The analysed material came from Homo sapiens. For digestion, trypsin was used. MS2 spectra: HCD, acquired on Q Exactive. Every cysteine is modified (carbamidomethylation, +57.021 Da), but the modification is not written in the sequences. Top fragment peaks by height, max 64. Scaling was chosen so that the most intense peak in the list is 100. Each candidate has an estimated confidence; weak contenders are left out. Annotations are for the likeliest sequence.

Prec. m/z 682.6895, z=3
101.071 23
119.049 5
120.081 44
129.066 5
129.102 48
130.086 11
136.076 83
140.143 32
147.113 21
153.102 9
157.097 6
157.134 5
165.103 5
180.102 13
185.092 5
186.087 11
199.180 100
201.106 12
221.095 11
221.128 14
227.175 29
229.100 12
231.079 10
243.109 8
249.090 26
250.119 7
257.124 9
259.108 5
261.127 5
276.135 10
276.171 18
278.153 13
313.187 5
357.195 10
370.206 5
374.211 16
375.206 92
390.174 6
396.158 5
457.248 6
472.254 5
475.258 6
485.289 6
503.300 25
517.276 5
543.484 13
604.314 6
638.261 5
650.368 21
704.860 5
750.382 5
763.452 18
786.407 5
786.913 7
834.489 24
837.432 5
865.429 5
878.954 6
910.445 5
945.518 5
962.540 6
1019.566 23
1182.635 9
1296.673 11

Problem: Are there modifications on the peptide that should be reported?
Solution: Yes. Modification entry: oxidation on M3.

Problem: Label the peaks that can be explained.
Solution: [(147.113, "y1"), (278.153, "y2"), (375.206, "y3"), (503.300, "y4"), (650.368, "y5"), (763.452, "y6"), (834.489, "y7"), (962.540, "y8"), (1019.566, "y9"), (1182.635, "y10"), (1296.673, "y11"), (786.407, "y13++"), (910.445, "y15++"), (227.175, "b2"), (374.211, "b3"), (475.258, "b4"), (750.382, "b6"), (129.102, "y1-H2O"), (130.086, "y1-NH3"), (261.127, "y2-NH3"), (357.195, "y3-H2O"), (485.289, "y4-H2O"), (945.518, "y8-NH3"), (457.248, "b4-H2O"), (604.314, "b5-H2O"), (199.180, "a2"), (186.087, "internal-GQ"), (201.106, "internal-PM-CO"), (221.095, "internal-M[+15.9949]T-CO"), (229.100, "internal-PM"), (231.079, "internal-M[+15.9949]T-H2O"), (243.109, "internal-QN"), (249.090, "internal-M[+15.9949]T"), (257.124, "internal-GQA"), (276.135, "internal-FQ"), (276.171, "internal-FK"), (313.187, "internal-QAL"), (370.206, "internal-GQAL"), (390.174, "internal-FQN"), (396.158, "internal-M[+15.9949]TF"), (101.071, "Imm-Q"), (120.081, "Imm-F"), (136.076, "Imm-Y"), (786.913, "y13++ 13C")]

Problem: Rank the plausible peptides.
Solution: LIM[+15.9949]TFQNYGQALFKPMK
Est. probability: 99%
Also possible: n/a

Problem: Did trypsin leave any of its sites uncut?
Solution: No missed cleavages.

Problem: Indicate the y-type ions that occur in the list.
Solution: y1, y2, y3, y4, y5, y6, y7, y8, y9, y10, y11, y13 and y15.